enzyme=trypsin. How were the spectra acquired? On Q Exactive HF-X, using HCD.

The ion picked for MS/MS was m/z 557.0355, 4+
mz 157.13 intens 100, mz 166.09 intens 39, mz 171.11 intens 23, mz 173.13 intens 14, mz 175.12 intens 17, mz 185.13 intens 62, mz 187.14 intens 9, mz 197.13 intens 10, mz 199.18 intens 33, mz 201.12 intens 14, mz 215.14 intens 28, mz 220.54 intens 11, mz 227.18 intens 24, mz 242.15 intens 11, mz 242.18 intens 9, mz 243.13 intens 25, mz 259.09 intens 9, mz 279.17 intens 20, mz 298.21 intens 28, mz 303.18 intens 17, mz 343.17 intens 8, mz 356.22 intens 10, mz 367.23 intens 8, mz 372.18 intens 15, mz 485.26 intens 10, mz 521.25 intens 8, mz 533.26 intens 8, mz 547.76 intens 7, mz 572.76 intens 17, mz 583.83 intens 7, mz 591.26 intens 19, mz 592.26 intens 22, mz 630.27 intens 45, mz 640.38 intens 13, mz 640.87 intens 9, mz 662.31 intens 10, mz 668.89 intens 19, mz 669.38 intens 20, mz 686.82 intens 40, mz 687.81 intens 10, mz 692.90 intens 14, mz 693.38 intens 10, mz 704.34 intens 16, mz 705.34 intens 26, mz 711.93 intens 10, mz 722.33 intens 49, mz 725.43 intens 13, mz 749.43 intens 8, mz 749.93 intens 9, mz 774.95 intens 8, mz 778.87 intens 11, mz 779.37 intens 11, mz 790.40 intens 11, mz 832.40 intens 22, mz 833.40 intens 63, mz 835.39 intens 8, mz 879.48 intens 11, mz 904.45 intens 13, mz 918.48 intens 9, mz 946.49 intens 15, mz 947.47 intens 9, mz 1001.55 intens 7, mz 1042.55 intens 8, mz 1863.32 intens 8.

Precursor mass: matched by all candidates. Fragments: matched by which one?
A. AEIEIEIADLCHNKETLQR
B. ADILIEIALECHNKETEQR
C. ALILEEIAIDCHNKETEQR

It's C: ALILEEIAIDCHNKETEQR.

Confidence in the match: confident, 99%
Assignments: 157.13 = a2; 175.12 = y1; 185.13 = b2; 298.21 = b3; 303.18 = y2; 356.22 = int ILE; 372.18 = int LEE; 521.25 = y8++; 533.26 = y4; 572.76 = y9++; 630.27 = y10++; 662.31 = y5; 669.38 = b6; 686.82 = y11++; 722.33 = y12++; 778.87 = y13++; 779.37 = y13++ M+1; 790.40 = y6; 904.45 = y7